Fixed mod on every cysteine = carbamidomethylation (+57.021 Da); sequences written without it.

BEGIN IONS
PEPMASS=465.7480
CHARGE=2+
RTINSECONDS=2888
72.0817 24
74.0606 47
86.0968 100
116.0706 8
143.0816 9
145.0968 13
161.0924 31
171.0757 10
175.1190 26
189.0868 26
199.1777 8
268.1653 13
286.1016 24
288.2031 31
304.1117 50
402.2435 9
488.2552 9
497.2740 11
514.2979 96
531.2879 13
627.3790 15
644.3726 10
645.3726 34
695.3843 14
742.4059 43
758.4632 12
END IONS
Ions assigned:
| m/z | ion |
|---|---|
| 175.1190 | y1 +R |
| 288.2031 | y2 +L |
| 514.2979 | y4 +PE |
| 627.3790 | y5 +L |
| 742.4059 | y6 +D |
| 189.0868 | b2 +TS |
| 304.1117 | b3 +D |
| 497.2740 | y4-17 |
| 171.0757 | b2-18 |
| 286.1016 | b3-18 |
| 74.0606 | a1 |
| 161.0924 | a2 |
| 86.0968 | Imm-L/I |
Best hit: TSDLPELR, 0.99
Formula: C39H67N11O15
Calculated monoisotopic mass: 929.4818 Da
Intensity explained: 74%
Backbone bonds with an ion: 5 of 7
Neutral mass: 929.481 Da
Order not fixed by the main ion series: T1-S2, P5-E6

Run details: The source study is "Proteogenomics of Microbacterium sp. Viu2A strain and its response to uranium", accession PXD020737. Species: Microbacterium sp. The enzyme used for digestion was trypsin. Spectra were acquired on Q Exactive HF.